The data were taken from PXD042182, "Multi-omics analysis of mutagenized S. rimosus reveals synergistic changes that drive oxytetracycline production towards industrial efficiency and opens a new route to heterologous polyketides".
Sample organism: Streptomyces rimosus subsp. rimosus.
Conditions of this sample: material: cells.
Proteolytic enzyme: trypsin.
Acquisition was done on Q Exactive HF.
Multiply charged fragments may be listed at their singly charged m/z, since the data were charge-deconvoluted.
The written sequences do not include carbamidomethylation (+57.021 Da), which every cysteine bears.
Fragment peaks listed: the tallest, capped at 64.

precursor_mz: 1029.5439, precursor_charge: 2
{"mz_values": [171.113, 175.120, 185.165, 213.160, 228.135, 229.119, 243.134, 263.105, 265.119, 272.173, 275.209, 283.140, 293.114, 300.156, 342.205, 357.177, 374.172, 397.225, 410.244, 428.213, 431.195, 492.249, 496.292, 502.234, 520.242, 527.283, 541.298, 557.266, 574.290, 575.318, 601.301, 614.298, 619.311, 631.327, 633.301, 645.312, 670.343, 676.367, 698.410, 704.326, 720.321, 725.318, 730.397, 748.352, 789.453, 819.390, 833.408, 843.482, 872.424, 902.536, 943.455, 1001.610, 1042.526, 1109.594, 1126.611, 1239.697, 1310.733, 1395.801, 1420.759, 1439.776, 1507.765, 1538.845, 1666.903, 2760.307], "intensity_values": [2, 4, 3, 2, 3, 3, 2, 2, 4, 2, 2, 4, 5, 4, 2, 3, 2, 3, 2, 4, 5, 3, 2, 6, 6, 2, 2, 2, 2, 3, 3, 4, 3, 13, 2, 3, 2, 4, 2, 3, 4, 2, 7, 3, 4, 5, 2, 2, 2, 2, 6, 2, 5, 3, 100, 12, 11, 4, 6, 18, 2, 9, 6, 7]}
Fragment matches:
ion	m/z
y1	175.120
y5	631.327
y6	730.397
y7	843.482
y9	1126.611
y10	1239.697
y11	1310.733
y12	1439.776
y13	1538.845
y15	1666.903
b2	293.114
b5	520.242
b6	619.311
b7	748.352
b8	819.390
y5-NH3	614.298
y9-NH3	1109.594
b3-H2O	374.172
b4-H2O	431.195
b5-H2O	502.234
b6-H2O	601.301
a2	265.119
a5	492.249
AV internal	171.113
IV-CO internal	185.165
IV internal	213.160
VGA internal	228.135
VE internal	229.119
AVE internal	300.156
GAVE internal	357.177
IPW internal	397.225
PWIV internal	496.292
Proposed sequence: EYVGAVEAIPWIVPMVER (prob. 0.99)
Mods: none
Elemental formula: C96H148N22O26S
Matched intensity: 73%
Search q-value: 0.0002
From protein: L-cysteine:1D-myo-inositol 2-amino-2-deoxy-alpha-D-glucopyranoside ligase (mshC, A0ABY3Z9M7)
Taxon: Streptomyces rimosus
Measured neutral mass: 2057.073 Da
Residues the ladder does not order: E1-Y2, G4-A5, P10-W11, P14-E17